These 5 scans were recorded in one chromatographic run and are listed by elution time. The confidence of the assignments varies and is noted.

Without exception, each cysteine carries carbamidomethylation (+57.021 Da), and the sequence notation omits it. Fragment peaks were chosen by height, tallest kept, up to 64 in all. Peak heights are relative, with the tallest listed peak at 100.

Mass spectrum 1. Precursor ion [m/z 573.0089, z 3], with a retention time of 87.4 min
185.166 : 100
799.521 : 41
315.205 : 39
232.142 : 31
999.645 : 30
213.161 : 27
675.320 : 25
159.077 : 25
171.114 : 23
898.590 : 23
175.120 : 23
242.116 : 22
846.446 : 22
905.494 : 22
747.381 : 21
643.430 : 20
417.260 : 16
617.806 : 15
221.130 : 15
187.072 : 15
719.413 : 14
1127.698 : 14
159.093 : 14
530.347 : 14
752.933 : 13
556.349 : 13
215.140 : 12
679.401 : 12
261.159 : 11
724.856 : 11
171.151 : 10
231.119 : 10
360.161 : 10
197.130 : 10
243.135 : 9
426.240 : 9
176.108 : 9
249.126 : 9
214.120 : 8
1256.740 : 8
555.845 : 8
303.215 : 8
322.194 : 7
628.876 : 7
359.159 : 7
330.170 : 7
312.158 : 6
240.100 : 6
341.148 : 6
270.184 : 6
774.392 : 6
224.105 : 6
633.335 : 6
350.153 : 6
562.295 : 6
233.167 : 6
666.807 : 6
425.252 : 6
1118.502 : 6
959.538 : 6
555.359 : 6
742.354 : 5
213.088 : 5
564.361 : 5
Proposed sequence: VIFTEQTVK[+27.9949]LINKR [strong, 90%]
Molecular formula: C78H133N21O22; Theoretical neutral mass: 1715.9934 Da; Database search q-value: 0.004
Ions assigned:
185.166 : 100 [a(2)]
799.521 : 41 [y(6)]
315.205 : 39 [unassigned]
232.142 : 31 [unassigned]
999.645 : 30 [y(8)]
213.161 : 27 [b(2)]
675.320 : 25 [unassigned]
159.077 : 25 [unassigned]
171.114 : 23 [unassigned]
898.590 : 23 [y(7)]
175.120 : 23 [y(1)]
242.116 : 22 [unassigned]
846.446 : 22 [unassigned]
905.494 : 22 [unassigned]
747.381 : 21 [unassigned]
643.430 : 20 [y(5)]
417.260 : 16 [y(3)]
617.806 : 15 [unassigned]
221.130 : 15 [unassigned]
187.072 : 15 [unassigned]
719.413 : 14 [unassigned]
1127.698 : 14 [y(9)]
159.093 : 14 [unassigned]
530.347 : 14 [y(4)]
752.933 : 13 [y(12)^2]
556.349 : 13 [unassigned]
215.140 : 12 [unassigned]
679.401 : 12 [y(11)^2]
261.159 : 11 [unassigned]
724.856 : 11 [unassigned]
171.151 : 10 [unassigned]
231.119 : 10 [unassigned]
360.161 : 10 [unassigned]
197.130 : 10 [unassigned]
243.135 : 9 [unassigned]
426.240 : 9 [unassigned]
176.108 : 9 [unassigned]
249.126 : 9 [unassigned]
214.120 : 8 [unassigned]
1256.740 : 8 [y(10)]
555.845 : 8 [y(9)-NH3^2]
303.215 : 8 [y(2)]
322.194 : 7 [unassigned]
628.876 : 7 [y(10)^2]
359.159 : 7 [int(TEQ)]
330.170 : 7 [unassigned]
312.158 : 6 [unassigned]
240.100 : 6 [unassigned]
341.148 : 6 [int(TEQ-H2O)]
270.184 : 6 [unassigned]
774.392 : 6 [unassigned]
224.105 : 6 [unassigned]
633.335 : 6 [unassigned]
350.153 : 6 [unassigned]
562.295 : 6 [unassigned]
233.167 : 6 [unassigned]
666.807 : 6 [unassigned]
425.252 : 6 [unassigned]
1118.502 : 6 [unassigned]
959.538 : 6 [unassigned]
555.359 : 6 [unassigned]
742.354 : 5 [unassigned]
213.088 : 5 [unassigned]
564.361 : 5 [unassigned]

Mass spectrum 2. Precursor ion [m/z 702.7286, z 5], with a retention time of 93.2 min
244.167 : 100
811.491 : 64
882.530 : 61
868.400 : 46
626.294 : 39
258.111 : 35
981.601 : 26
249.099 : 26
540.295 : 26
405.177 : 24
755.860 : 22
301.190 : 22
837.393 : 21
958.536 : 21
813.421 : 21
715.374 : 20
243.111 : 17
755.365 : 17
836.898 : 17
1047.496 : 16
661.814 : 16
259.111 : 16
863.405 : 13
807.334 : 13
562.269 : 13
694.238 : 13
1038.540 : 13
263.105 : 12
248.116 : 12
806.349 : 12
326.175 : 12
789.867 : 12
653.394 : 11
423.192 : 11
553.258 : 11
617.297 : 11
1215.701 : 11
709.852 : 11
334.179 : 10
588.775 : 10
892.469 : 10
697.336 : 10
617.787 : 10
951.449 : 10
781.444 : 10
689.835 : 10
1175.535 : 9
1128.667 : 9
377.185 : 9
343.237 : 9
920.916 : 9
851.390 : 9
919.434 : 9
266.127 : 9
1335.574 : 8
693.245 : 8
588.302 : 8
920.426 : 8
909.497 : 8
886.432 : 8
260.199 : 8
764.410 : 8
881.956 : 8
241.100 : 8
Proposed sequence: NQADRPADPGTAGAAEFDFCGCGWPHHMLVPK [strong, 90%]
Molecular formula: C152H221N45O46S3; Theoretical neutral mass: 3508.5499 Da; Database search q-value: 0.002
Ions assigned:
244.167 : 100 [y(2)]
811.491 : 64 [unassigned]
882.530 : 61 [unassigned]
868.400 : 46 [b(8)]
626.294 : 39 [b(13)^2]
258.111 : 35 [unassigned]
981.601 : 26 [unassigned]
249.099 : 26 [unassigned]
540.295 : 26 [unassigned]
405.177 : 24 [unassigned]
755.860 : 22 [unassigned]
301.190 : 22 [unassigned]
837.393 : 21 [unassigned]
958.536 : 21 [y(8)]
813.421 : 21 [unassigned]
715.374 : 20 [int(PHHMLV)]
243.111 : 17 [b(2)]
755.365 : 17 [unassigned]
836.898 : 17 [unassigned]
1047.496 : 16 [unassigned]
661.814 : 16 [b(14)^2]
259.111 : 16 [unassigned]
863.405 : 13 [y(14)^2]
807.334 : 13 [unassigned]
562.269 : 13 [b(11)^2]
694.238 : 13 [unassigned]
1038.540 : 13 [unassigned]
263.105 : 12 [unassigned]
248.116 : 12 [unassigned]
806.349 : 12 [unassigned]
326.175 : 12 [unassigned]
789.867 : 12 [y(13)^2]
653.394 : 11 [unassigned]
423.192 : 11 [unassigned]
553.258 : 11 [b(11)-H2O^2]
617.297 : 11 [unassigned]
1215.701 : 11 [unassigned]
709.852 : 11 [y(12)^2]
334.179 : 10 [unassigned]
588.775 : 10 [b(12)-H2O^2]
892.469 : 10 [unassigned]
697.336 : 10 [b(15)^2]
617.787 : 10 [b(13)-NH3^2]
951.449 : 10 [unassigned]
781.444 : 10 [unassigned]
689.835 : 10 [unassigned]
1175.535 : 9 [unassigned]
1128.667 : 9 [unassigned]
377.185 : 9 [b(7)^2]
343.237 : 9 [y(3)]
920.916 : 9 [y(15)^2]
851.390 : 9 [unassigned]
919.434 : 9 [unassigned]
266.127 : 9 [unassigned]
1335.574 : 8 [unassigned]
693.245 : 8 [unassigned]
588.302 : 8 [unassigned]
920.426 : 8 [unassigned]
909.497 : 8 [unassigned]
886.432 : 8 [unassigned]
260.199 : 8 [unassigned]
764.410 : 8 [unassigned]
881.956 : 8 [unassigned]
241.100 : 8 [unassigned]

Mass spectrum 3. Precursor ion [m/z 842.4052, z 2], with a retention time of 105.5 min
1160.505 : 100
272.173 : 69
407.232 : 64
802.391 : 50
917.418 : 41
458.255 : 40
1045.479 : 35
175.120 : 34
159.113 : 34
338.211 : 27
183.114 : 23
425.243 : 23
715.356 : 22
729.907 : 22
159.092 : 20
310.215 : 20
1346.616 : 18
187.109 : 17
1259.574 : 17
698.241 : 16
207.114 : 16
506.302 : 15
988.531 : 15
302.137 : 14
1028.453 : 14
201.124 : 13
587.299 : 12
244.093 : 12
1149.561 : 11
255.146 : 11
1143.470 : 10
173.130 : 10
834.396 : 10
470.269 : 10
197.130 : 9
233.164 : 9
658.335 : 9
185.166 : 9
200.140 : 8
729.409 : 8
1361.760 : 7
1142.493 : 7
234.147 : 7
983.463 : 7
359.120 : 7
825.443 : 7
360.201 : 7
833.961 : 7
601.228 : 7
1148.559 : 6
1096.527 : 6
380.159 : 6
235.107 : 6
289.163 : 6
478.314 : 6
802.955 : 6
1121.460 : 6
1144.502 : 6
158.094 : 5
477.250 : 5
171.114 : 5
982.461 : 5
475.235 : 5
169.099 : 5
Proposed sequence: AYGGWGSGLGNWGWSK picked at isotope +1 [weak, 40%]
Ions assigned:
1160.505 : 100 [unassigned]
272.173 : 69 [unassigned]
407.232 : 64 [unassigned]
802.391 : 50 [unassigned]
917.418 : 41 [unassigned]
458.255 : 40 [unassigned]
1045.479 : 35 [unassigned]
175.120 : 34 [unassigned]
159.113 : 34 [unassigned]
338.211 : 27 [unassigned]
183.114 : 23 [unassigned]
425.243 : 23 [unassigned]
715.356 : 22 [unassigned]
729.907 : 22 [unassigned]
159.092 : 20 [W immonium]
310.215 : 20 [unassigned]
1346.616 : 18 [unassigned]
187.109 : 17 [unassigned]
1259.574 : 17 [unassigned]
698.241 : 16 [unassigned]
207.114 : 16 [a(2)]
506.302 : 15 [unassigned]
988.531 : 15 [unassigned]
302.137 : 14 [unassigned]
1028.453 : 14 [unassigned]
201.124 : 13 [unassigned]
587.299 : 12 [unassigned]
244.093 : 12 [unassigned]
1149.561 : 11 [y(11) iso1]
255.146 : 11 [unassigned]
1143.470 : 10 [unassigned]
173.130 : 10 [unassigned]
834.396 : 10 [y(7)]
470.269 : 10 [unassigned]
197.130 : 9 [unassigned]
233.164 : 9 [unassigned]
658.335 : 9 [unassigned]
185.166 : 9 [unassigned]
200.140 : 8 [unassigned]
729.409 : 8 [unassigned]
1361.760 : 7 [unassigned]
1142.493 : 7 [unassigned]
234.147 : 7 [y(2)]
983.463 : 7 [unassigned]
359.120 : 7 [unassigned]
825.443 : 7 [unassigned]
360.201 : 7 [unassigned]
833.961 : 7 [unassigned]
601.228 : 7 [unassigned]
1148.559 : 6 [y(11)]
1096.527 : 6 [unassigned]
380.159 : 6 [unassigned]
235.107 : 6 [b(2)]
289.163 : 6 [unassigned]
478.314 : 6 [unassigned]
802.955 : 6 [unassigned]
1121.460 : 6 [unassigned]
1144.502 : 6 [unassigned]
158.094 : 5 [unassigned]
477.250 : 5 [y(4)]
171.114 : 5 [unassigned]
982.461 : 5 [unassigned]
475.235 : 5 [unassigned]
169.099 : 5 [unassigned]

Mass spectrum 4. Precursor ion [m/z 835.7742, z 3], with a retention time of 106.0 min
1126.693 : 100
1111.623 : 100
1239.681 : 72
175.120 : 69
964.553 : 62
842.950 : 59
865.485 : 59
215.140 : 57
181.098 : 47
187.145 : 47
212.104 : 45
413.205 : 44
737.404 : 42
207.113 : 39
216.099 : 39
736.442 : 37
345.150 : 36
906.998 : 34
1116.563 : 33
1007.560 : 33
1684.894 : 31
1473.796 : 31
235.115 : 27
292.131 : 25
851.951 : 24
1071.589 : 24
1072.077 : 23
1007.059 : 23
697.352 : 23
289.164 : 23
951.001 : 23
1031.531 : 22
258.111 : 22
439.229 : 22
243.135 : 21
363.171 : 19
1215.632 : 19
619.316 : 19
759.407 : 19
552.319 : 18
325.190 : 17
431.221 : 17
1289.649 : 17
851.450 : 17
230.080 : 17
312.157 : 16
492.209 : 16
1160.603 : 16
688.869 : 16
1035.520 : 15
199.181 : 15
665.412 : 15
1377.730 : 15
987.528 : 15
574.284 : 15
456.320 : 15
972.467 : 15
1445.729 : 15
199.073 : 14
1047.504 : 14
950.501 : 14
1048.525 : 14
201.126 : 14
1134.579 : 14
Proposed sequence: FSQESLKPNPHQFVEALLYTR picked at isotope +1 [very strong, 99%]
Molecular formula: C115H174N30O33; Theoretical neutral mass: 2503.2860 Da; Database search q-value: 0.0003; Protein: Delta(24)-sterol reductase (101738979, A0A8R2AHW6); Taxon: Bombyx mori
Ions assigned:
1126.693 : 100 [unassigned]
1111.623 : 100 [y(9)]
1239.681 : 72 [y(10)]
175.120 : 69 [y(1)]
964.553 : 62 [y(8)]
842.950 : 59 [y(14)^2]
865.485 : 59 [y(7)]
215.140 : 57 [unassigned]
181.098 : 47 [unassigned]
187.145 : 47 [unassigned]
212.104 : 45 [int(PN)]
413.205 : 44 [unassigned]
737.404 : 42 [y(12)^2]
207.113 : 39 [a(2)]
216.099 : 39 [int(SQ)]
736.442 : 37 [y(6)]
345.150 : 36 [unassigned]
906.998 : 34 [y(15)^2]
1116.563 : 33 [unassigned]
1007.560 : 33 [y(17)^2 iso1]
1684.894 : 31 [y(14)]
1473.796 : 31 [y(12)]
235.115 : 27 [unassigned]
292.131 : 25 [unassigned]
851.951 : 24 [unassigned]
1071.589 : 24 [unassigned]
1072.077 : 23 [unassigned]
1007.059 : 23 [y(17)^2]
697.352 : 23 [b(12)^2]
289.164 : 23 [unassigned]
951.001 : 23 [unassigned]
1031.531 : 22 [b(9)]
258.111 : 22 [int(QE)]
439.229 : 22 [y(3)]
243.135 : 21 [unassigned]
363.171 : 19 [b(3)]
1215.632 : 19 [unassigned]
619.316 : 19 [unassigned]
759.407 : 19 [unassigned]
552.319 : 18 [y(4)]
325.190 : 17 [unassigned]
431.221 : 17 [unassigned]
1289.649 : 17 [unassigned]
851.450 : 17 [unassigned]
230.080 : 17 [unassigned]
312.157 : 16 [unassigned]
492.209 : 16 [b(4)]
1160.603 : 16 [unassigned]
688.869 : 16 [y(11)^2]
1035.520 : 15 [unassigned]
199.181 : 15 [unassigned]
665.412 : 15 [unassigned]
1377.730 : 15 [unassigned]
987.528 : 15 [unassigned]
574.284 : 15 [unassigned]
456.320 : 15 [unassigned]
972.467 : 15 [unassigned]
1445.729 : 15 [unassigned]
199.073 : 14 [unassigned]
1047.504 : 14 [unassigned]
950.501 : 14 [unassigned]
1048.525 : 14 [unassigned]
201.126 : 14 [int(SL)]
1134.579 : 14 [unassigned]

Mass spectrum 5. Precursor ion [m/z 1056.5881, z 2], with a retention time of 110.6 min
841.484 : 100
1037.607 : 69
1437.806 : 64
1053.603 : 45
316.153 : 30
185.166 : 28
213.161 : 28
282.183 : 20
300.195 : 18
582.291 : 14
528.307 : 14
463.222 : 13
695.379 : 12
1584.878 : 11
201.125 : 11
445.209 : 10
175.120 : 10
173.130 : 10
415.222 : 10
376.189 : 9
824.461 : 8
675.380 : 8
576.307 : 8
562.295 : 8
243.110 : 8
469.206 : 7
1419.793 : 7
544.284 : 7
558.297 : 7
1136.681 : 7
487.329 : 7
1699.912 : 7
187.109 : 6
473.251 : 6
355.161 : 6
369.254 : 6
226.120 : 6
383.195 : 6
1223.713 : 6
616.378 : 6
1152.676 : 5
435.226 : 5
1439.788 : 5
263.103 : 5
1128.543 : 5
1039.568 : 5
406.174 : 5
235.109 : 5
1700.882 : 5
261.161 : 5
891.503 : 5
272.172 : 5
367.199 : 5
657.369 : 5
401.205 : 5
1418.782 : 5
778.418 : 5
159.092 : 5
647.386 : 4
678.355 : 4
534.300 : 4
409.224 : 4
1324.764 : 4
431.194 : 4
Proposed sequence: IVSLDFP[+15.9949]TSVPVPQENLIK [moderate, 75%]
Ions assigned:
841.484 : 100 [y(7)]
1037.607 : 69 [y(9)]
1437.806 : 64 [y(13)]
1053.603 : 45 [unassigned]
316.153 : 30 [int(SLD)]
185.166 : 28 [a(2)]
213.161 : 28 [b(2)]
282.183 : 20 [b(3)-H2O]
300.195 : 18 [b(3)]
582.291 : 14 [int(PQENL)]
528.307 : 14 [b(5)]
463.222 : 13 [int(SLDF)]
695.379 : 12 [int(PQENLI)]
1584.878 : 11 [y(14)]
201.125 : 11 [int(SL)]
445.209 : 10 [unassigned]
175.120 : 10 [unassigned]
173.130 : 10 [int(SL-CO)]
415.222 : 10 [int(VSLD)]
376.189 : 9 [int(LDF)]
824.461 : 8 [y(7)-NH3]
675.380 : 8 [b(6)]
576.307 : 8 [unassigned]
562.295 : 8 [unassigned]
243.110 : 8 [unassigned]
469.206 : 7 [int(PQEN)]
1419.793 : 7 [y(13)-H2O]
544.284 : 7 [unassigned]
558.297 : 7 [unassigned]
1136.681 : 7 [y(10)]
487.329 : 7 [y(4)]
1699.912 : 7 [y(15)]
187.109 : 6 [int(VS)]
473.251 : 6 [unassigned]
355.161 : 6 [unassigned]
369.254 : 6 [unassigned]
226.120 : 6 [int(PQ)]
383.195 : 6 [unassigned]
1223.713 : 6 [y(11)]
616.378 : 6 [y(5)]
1152.676 : 5 [unassigned]
435.226 : 5 [unassigned]
1439.788 : 5 [unassigned]
263.103 : 5 [int(DF)]
1128.543 : 5 [unassigned]
1039.568 : 5 [unassigned]
406.174 : 5 [unassigned]
235.109 : 5 [int(DF-CO)]
1700.882 : 5 [unassigned]
261.161 : 5 [unassigned]
891.503 : 5 [unassigned]
272.172 : 5 [unassigned]
367.199 : 5 [unassigned]
657.369 : 5 [b(6)-H2O]
401.205 : 5 [int(P[+15.9949]TSV)]
1418.782 : 5 [unassigned]
778.418 : 5 [unassigned]
159.092 : 5 [unassigned]
647.386 : 4 [a(6)]
678.355 : 4 [unassigned]
534.300 : 4 [unassigned]
409.224 : 4 [unassigned]
1324.764 : 4 [y(12)]
431.194 : 4 [unassigned]

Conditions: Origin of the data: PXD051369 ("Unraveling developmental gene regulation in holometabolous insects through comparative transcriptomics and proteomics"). Material from Bombyx mori was analysed. Recorded for this sample: material: whole animal; time: egg, freshly laid (white); stage: egg. The protease used was trypsin. Instrument and fragmentation method: Orbitrap Exploris 480, HCD.